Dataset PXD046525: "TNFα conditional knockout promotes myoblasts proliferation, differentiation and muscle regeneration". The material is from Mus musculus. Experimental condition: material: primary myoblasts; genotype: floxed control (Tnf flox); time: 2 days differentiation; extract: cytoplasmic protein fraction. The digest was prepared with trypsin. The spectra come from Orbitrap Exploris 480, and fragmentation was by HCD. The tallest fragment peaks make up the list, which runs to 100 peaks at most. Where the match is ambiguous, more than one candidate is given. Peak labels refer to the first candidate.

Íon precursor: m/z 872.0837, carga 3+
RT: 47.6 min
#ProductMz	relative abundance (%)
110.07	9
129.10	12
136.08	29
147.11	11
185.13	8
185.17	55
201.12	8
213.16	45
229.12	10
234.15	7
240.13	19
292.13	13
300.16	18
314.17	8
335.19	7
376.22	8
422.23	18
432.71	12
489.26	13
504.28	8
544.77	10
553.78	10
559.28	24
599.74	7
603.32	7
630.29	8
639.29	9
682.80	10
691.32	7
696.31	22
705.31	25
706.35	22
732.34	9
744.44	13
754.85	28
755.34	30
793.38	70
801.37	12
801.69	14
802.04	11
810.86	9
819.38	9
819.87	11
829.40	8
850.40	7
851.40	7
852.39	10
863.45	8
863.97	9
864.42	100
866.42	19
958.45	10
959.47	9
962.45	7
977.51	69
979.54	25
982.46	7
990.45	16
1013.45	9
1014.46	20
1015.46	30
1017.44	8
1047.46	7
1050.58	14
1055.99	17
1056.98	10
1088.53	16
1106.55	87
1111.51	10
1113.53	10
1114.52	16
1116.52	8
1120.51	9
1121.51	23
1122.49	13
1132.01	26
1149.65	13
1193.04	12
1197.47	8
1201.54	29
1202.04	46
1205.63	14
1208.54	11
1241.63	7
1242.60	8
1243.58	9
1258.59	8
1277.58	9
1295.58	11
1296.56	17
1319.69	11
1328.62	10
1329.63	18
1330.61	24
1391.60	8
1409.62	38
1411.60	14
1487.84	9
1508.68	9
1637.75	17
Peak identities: 110.07 immonium H, 129.10 y_1-H2O, 136.08 immonium Y, 147.11 y_1, 185.13 internal LA, 185.17 a_2, 201.12 internal VE-CO, 213.16 b_2, 229.12 internal VE, 234.15 y_2, 292.13 internal YQ, 314.17 internal ELA, 335.19 y_3, 376.22 b_3, 422.23 y_4, 432.71 y_8++, 489.26 y_9++, 504.28 b_4, 544.77 y_10-H2O++, 553.78 y_10++, 559.28 y_5, 603.32 y_11++, 639.29 b_11-H2O++, 696.31 b_12-H2O++, 705.31 b_12++, 706.35 y_6, 754.85 b_13++, 755.34 b_13++ isotope, 793.38 y_7, 810.86 b_14-NH3++, 819.38 b_14++, 819.87 b_14++ isotope, 829.40 b_7, 864.42 y_8, 958.45 b_8, 977.51 y_9, 990.45 y_18++, 1047.46 y_19-NH3++, 1055.99 y_19++, 1088.53 y_10-H2O, 1106.55 y_10, 1121.51 b_9, 1132.01 b_20-NH3++, 1193.04 y_21-NH3++, 1201.54 y_21++, 1202.04 y_21++ isotope, 1205.63 y_11, 1208.54 b_10, 1277.58 b_11-H2O, 1295.58 b_11, 1391.60 b_12-H2O, 1409.62 b_12, 1508.68 b_13
Rank 1: VLYQMGHEYSSNVELASFHSTSK
ID confidence: 0.99
Calculated mass: 2613.2170 Da
Error: +4.7 ppm
Cleavages seen: 20 of 22
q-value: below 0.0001
Protein: Alanine aminotransferase 2 (Gpt2, Q8BGT5)
Position in protein: 318-340
Organism: Mus musculus
Residues the ladder does not order: V1-L2, G6-H7